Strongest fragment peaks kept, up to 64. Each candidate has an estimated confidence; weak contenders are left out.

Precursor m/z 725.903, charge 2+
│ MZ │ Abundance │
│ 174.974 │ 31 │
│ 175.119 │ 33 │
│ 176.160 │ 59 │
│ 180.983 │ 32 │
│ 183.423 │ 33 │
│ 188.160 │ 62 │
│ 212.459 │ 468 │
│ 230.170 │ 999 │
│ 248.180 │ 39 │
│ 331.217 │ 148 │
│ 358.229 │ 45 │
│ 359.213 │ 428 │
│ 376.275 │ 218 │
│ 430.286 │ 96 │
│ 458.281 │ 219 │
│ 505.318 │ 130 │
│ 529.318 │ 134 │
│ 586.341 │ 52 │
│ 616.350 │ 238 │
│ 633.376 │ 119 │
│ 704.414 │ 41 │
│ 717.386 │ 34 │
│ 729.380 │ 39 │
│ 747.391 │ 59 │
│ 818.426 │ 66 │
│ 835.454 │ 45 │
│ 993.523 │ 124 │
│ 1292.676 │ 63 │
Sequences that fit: {"[TMT6plex]-EVASMAQEK[TMT6plex]": "99%"}
Modifications: a TMT 6/10/11-plex tag on the N-terminus and a TMT 6/10/11-plex tag on K9
Elemental formula: C56[13C]8H109N13[15N]2O20S
Calculated monoisotopic mass: 1449.7903 Da
Backbone bonds with an ion: 8 of 8
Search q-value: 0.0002
Protein match: 2-oxoisovalerate dehydrogenase subunit beta, mitochondrial (Bckdhb, Q6P3A8)
Residues: 284-292
Species: Mus musculus
Ions assigned: 230.170: tag ion, 331.217: a1, 359.213: b1, 376.275: y1, 430.286: a2, 458.281: b2, 505.318: y2, 529.318: b3, 616.350: b4, 633.376: y3, 704.414: y4, 717.386: prec-NH3^2+, 729.380: b5-H2O, 747.391: b5, 818.426: b6, 835.454: y5, 993.523: y7

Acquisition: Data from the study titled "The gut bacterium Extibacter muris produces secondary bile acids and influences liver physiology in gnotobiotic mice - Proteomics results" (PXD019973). Species of origin: Mus musculus. Conditions of this sample: material: liver. Protease for the digest: trypsin. Acquired on Q Exactive HF.